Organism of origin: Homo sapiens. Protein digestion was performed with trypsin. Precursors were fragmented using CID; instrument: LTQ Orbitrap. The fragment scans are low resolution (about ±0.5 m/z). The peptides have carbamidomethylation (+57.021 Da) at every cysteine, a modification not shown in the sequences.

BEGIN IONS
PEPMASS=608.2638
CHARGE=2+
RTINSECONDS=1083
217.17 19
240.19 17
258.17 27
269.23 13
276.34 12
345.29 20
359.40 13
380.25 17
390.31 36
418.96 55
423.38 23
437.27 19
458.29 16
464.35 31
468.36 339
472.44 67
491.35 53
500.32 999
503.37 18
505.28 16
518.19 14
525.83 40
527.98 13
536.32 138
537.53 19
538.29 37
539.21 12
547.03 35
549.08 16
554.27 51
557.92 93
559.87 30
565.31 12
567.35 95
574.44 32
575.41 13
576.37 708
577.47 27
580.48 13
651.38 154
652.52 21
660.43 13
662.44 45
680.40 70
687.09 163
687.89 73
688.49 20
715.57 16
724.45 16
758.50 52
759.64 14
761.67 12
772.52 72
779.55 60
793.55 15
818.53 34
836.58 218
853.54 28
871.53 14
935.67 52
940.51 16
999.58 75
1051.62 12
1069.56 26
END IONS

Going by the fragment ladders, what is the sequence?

The neutral mass calculated from the precursor m/z 608.2638 and charge 2+ is 1214.513 Da.

The y series goes from the C-terminus, and its starting value is water plus a proton (19.018):
y ion 423.38: +404.36 = an unread stretch
y ion 536.32: +112.94 = L/I
y ion 651.38: +115.06 = D
y ion 779.55: +128.17 = K/Q
y ion 836.58: +57.03 = G
y ion 999.58: +163.00 = Y
Last y ion to whole peptide (MH+): 215.94 = possibly D + T, or E + S

b series, N-terminal end first, starting from the mass of a proton (1.007):
b ion 680.40: +679.39 = an unread stretch
b ion 1069.56: +389.16 = an unread stretch
Mass difference, last b ion to MH+ minus H2O: 127.95 = K/Q

Between the cleavages of b 1069.56 and y 423.38, by the precursor mass: 276.41 = possibly E + F, or E + M(+15.99), or L/I + Y

So far the sequence reads [215.94]YG(K/Q)DL[276.41](K/Q), with masses in place of the unread parts. L = Leu or Ile.

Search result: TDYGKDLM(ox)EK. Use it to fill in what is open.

TD weighs 216.075, for the gap of 215.94.
M(ox)E weighs 276.078, for the gap of 276.41.
Whole peptide: calculated 1214.549 Da, measured 1214.513.

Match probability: 0.99
Peak assignments:
y8^2	500.32
y7	836.58
y5	651.38
y4	536.32
y9^2	557.92
y8	999.58
b6	680.40
y6	779.55
y7^2	418.96
y8-H2O^2	491.35
b6-H2O	662.44
y6^2	390.31
y7-H2O	818.53
y2-H2O	258.17
b9	1069.56
y3	423.38
y5 iso1	652.52